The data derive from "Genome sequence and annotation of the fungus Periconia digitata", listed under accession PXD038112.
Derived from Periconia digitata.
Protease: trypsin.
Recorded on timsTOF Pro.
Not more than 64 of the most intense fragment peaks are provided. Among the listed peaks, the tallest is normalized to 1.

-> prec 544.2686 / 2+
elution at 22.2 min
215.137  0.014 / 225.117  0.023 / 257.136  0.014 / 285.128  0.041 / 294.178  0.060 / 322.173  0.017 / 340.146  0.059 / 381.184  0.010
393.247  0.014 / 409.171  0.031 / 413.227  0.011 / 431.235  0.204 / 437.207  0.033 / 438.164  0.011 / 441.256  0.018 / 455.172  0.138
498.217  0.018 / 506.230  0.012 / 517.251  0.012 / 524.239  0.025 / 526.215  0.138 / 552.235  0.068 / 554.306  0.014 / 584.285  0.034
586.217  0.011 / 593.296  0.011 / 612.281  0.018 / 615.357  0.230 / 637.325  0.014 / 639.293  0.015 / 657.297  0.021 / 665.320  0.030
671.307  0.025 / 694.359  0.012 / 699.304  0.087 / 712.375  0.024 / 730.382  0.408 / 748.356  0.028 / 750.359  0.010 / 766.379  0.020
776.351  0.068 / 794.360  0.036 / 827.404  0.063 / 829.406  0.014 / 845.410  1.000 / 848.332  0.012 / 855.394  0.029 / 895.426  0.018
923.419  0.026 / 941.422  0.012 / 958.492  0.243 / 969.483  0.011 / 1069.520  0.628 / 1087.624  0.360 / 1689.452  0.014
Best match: ELDDAIHFK (0.99)
Modifications: none; Formula: C49H74N12O16; Error: -11.0 ppm; Explained intensity: 63%; Bond coverage: 7 of 8; From protein: RNB domain-containing protein (PDIGIT_LOCUS819, A0A9W4U3Q2); Protein positions: 778-786; Protein's organism: Periconia digitata; Neutral mass: 1086.523 Da; Order not fixed by the main ion series: A5-I6
Explained peaks:
mz,ion
294.178,y2
431.235,y3
615.357,y5
730.382,y6
845.410,y7
958.492,y8
657.297,b6
794.360,b7
941.422,b8
413.227,y3-H2O
712.375,y6-H2O
827.404,y7-H2O
225.117,b2-H2O
340.146,b3-H2O
455.172,b4-H2O
526.215,b5-H2O
639.293,b6-H2O
776.351,b7-H2O
923.419,b8-H2O
215.137,a2
437.207,int. DAIH